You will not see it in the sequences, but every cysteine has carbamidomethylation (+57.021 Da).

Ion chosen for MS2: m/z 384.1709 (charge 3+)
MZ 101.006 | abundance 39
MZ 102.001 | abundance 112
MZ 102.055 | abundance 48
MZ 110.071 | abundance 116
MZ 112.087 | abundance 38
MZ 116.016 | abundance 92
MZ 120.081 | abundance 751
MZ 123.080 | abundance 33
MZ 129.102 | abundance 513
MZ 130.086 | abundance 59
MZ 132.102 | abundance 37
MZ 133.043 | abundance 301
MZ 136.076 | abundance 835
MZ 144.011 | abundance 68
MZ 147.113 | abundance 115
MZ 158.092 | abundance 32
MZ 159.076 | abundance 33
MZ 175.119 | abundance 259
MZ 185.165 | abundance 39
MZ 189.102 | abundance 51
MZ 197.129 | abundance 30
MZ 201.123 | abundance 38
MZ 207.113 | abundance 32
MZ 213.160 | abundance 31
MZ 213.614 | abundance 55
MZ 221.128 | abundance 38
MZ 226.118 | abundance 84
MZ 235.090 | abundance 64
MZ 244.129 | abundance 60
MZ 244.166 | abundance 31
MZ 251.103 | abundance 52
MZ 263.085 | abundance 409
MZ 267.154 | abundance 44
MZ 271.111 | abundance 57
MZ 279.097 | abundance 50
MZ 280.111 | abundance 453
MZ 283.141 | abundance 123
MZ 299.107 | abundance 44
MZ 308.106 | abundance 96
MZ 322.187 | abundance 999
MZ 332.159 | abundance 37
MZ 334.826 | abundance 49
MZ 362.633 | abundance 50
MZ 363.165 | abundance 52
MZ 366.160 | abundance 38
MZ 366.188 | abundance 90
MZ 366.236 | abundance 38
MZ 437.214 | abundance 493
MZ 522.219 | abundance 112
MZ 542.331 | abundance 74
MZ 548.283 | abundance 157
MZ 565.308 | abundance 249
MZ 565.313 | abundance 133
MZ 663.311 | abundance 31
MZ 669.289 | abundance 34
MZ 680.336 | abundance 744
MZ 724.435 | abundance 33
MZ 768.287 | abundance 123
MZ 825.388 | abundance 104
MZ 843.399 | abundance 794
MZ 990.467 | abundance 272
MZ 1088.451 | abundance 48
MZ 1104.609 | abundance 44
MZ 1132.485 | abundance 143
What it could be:
- CFYDKDFR - 0.99
Mods: only the fixed ones
Elemental formula: C52H71N13O15S
Monoisotopic mass: 1149.4913 Da
Precursor error: -0.4 ppm
Explained intensity: 67%
Bond coverage: 7 of 7
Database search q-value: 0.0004
Observed mass: 1149.491 Da
Residues the ladder does not order: none
Fragment annotation: y2 (322.187) | imm. Y (136.076) | y6 (843.399) | imm. F (120.081) | y5 (680.336) | y3 (437.214) | a2 (280.111) | a1 (133.043) | y7 (990.467) | y1 (175.119) | y4 (565.308) | y4-NH3 (548.283) | internal-YDKD (522.219) | y6-H2O (825.388) | b2 (308.106) | internal-DK (244.129) | internal-YD-CO (251.103) | internal-YD (279.097) | imm. R-NH3 (112.087) | y5-NH3++ (332.159) | y1-NH3 (158.092) | y5-NH3 (663.311)

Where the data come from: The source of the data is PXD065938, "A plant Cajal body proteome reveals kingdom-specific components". Species sampled: Nicotiana benthamiana. Conditions of this sample: material: leaf nuclear fractions and isolated Cajal bodies; extract: fluorescence-activated sorted nuclei and particles, crosslink reversed; method: label-free, Orbitrap Exploris 480, top20 HCD; pooled peak list. Proteolysis was carried out with trypsin. Charge deconvolution was applied to those fragments whose charge was readable.